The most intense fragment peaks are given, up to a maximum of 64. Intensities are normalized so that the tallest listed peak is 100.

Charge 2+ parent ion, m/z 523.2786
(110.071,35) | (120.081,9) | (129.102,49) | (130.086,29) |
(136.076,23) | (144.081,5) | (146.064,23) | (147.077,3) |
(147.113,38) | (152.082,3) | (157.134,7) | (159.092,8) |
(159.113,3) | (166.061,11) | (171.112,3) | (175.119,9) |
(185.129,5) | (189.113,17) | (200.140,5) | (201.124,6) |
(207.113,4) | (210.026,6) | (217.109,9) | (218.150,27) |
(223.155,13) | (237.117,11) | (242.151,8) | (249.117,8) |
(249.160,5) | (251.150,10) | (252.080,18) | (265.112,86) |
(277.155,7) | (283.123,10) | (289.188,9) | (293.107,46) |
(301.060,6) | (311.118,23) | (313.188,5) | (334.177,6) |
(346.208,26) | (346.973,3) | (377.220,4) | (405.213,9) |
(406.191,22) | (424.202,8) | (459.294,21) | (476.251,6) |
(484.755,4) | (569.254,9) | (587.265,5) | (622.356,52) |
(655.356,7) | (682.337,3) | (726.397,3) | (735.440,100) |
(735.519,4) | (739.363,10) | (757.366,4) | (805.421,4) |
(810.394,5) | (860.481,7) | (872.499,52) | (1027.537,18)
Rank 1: [+42.0106]-MHLYLGAAK
Posterior probability: 0.80
Runners-up: other (prob. 0.20)
Peak identities: 735.440 (y7+), 622.356 (y6+), 872.499 (y8+), 129.102 (y1-H2O+), 293.107 (b2-H2O+), 147.113 (y1+), 110.071 (H immonium), 130.086 (y1-NH3+), 218.150 (y2+), 346.208 (y4+), 311.118 (b2+), 146.064 (a1+), 136.076 (Y immonium), 406.191 (b3-H2O+), 459.294 (y5+), 223.155 (int(HL-CO)), 251.150 (int(HL)), 739.363 (b6-H2O+), 283.123 (a2+), 569.254 (b4-H2O+), 405.213 (int(YLGA)), 289.188 (y3+), 424.202 (b3+), 242.151 (int(LGA)), 277.155 (int(LY)), 201.124 (y2-NH3+), 334.177 (int(YLG)), 810.394 (b7-H2O+), 249.160 (int(LY-CO)), 200.140 (y2-H2O+), 313.188 (int(LGAA)), 587.265 (b4+), 757.366 (b6+), 171.112 (int(LG)), 682.337 (b5-H2O+)

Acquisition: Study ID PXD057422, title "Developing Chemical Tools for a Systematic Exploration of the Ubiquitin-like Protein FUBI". The specimen is from Homo sapiens. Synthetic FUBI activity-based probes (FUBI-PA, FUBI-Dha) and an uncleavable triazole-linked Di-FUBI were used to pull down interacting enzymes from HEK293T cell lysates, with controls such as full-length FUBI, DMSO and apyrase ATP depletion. Conditions of this sample: strain: HEK293T; material: cell lysate pulldown; extract: neutravidin affinity pulldown. Protease: trypsin. The spectra were recorded on Orbitrap Exploris 480. Fragment peaks have been charge-reduced to 1+ wherever their charge could be determined.